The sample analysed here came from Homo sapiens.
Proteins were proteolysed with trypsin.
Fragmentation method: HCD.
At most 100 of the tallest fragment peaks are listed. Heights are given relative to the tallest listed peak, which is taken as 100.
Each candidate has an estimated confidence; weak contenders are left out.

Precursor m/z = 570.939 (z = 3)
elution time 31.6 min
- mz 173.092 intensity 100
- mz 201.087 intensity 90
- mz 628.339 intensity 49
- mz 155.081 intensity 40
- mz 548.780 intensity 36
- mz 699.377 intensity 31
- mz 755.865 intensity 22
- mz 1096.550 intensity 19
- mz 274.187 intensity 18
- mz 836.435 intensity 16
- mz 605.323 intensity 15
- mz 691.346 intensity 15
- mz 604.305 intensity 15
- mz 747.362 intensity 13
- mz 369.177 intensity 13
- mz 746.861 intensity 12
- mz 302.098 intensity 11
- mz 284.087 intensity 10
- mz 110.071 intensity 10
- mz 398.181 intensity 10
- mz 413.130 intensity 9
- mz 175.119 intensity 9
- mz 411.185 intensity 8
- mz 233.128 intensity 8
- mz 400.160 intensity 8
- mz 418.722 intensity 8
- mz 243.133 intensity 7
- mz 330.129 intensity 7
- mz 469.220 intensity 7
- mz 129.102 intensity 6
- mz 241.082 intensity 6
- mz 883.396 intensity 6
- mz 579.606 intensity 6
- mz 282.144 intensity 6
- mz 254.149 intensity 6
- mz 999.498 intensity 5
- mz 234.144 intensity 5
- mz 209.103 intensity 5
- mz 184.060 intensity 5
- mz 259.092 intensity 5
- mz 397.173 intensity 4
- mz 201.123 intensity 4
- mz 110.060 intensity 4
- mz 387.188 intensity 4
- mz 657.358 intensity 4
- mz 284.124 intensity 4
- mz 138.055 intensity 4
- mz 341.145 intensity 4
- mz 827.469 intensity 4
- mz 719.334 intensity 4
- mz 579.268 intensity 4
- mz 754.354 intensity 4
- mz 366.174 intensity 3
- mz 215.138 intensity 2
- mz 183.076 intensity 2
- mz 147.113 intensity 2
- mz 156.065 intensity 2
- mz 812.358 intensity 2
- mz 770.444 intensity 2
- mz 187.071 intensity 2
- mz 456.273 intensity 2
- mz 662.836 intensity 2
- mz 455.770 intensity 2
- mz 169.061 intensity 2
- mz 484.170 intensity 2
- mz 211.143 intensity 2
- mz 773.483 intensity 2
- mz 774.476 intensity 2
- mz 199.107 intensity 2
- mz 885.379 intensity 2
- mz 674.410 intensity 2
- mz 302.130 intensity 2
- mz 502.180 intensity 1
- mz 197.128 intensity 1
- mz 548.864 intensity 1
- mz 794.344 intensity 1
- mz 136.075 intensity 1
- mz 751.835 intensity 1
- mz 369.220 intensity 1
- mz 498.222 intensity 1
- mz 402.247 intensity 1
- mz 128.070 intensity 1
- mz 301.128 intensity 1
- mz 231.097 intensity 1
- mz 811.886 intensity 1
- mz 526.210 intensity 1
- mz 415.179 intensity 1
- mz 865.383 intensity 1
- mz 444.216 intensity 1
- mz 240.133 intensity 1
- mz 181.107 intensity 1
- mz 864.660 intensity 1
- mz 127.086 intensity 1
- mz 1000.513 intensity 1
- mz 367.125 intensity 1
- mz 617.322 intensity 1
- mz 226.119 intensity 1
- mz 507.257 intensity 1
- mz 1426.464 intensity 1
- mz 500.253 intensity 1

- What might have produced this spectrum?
  AEEGDIPYHAPQ(+0.98)QVR, 0.85; else AEEGDIPYHAPQQ(+0.98)VR, 0.10

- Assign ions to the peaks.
  y1	175.119
y2	274.187
y3	402.247
y5	628.339
y6	699.377
y7	836.435
y7++	418.722
y8	999.498
y8++	500.253
y9	1096.550
y9++	548.780
y10++	605.323
y11++	662.836
y12++	691.346
y13++	755.865
b2	201.087
b3	330.129
b5	502.180
y13-H2O++	746.861
b2-H2O	183.076
b5-H2O	484.170
a2	173.092
int(EG-H2O)	169.061
int(HA-CO)	181.107
int(EG)	187.071
int(HA)	209.103
int(IP)	211.143
int(EE-CO)	231.097
int(EE-H2O)	241.082
int(EE)	259.092
int(EGD-H2O)	284.087
int(YH)	301.128
int(EGD)	302.098
int(PYH)	398.181
int(EGDI)	415.179
int(PYHA)	469.220
immonium H	110.071
immonium Y	136.075
y13-H2O++ isotope	747.362

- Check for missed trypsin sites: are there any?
  None present.